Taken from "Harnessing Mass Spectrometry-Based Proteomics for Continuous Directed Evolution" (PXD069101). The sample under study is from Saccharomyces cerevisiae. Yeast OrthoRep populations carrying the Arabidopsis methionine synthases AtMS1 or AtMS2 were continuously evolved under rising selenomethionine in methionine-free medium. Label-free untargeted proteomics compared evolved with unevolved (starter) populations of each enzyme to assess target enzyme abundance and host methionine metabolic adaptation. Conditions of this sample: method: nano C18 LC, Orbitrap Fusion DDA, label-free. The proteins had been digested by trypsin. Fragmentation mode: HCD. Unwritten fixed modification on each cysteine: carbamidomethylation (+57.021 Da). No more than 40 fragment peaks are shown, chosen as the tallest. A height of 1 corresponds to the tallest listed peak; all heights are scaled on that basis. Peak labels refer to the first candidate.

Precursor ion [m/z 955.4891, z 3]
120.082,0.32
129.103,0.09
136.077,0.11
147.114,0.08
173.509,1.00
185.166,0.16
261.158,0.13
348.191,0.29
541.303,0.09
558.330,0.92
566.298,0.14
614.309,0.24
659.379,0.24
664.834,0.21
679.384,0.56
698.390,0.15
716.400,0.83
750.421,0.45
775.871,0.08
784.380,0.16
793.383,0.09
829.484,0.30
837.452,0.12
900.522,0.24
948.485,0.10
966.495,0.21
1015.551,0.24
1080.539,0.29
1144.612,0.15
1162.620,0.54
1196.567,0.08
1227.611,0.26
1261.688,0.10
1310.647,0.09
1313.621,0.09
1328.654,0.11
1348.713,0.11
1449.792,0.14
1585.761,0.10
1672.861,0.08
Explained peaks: Imm-F 120.082, y1-H2O 129.103, y1 147.114, y2 261.158, y3 348.191, y5-NH3 541.303, y5 558.330, b5 566.298, b11^2 614.309, y6 659.379, b12^2 664.834, b6 679.384, y7-H2O 698.390, y7 716.400, b7 750.421, b15-H2O^2 793.383, y8 829.484, b8 837.452, y9 900.522, b9-H2O 948.485, b9 966.495, y10 1015.551, b10 1080.539, y11-H2O 1144.612, y11 1162.620, b11 1227.611, y12 1261.688, b12-H2O 1310.647, b12 1328.654, y13 1348.713, b15-H2O 1585.761
Hits:
  HSIDLIASENFTSTSVFDALGTPLSNK, probability 99%
PTMs: none
Molecular formula: C126H198N32O44
Protein's organism: Saccharomyces cerevisiae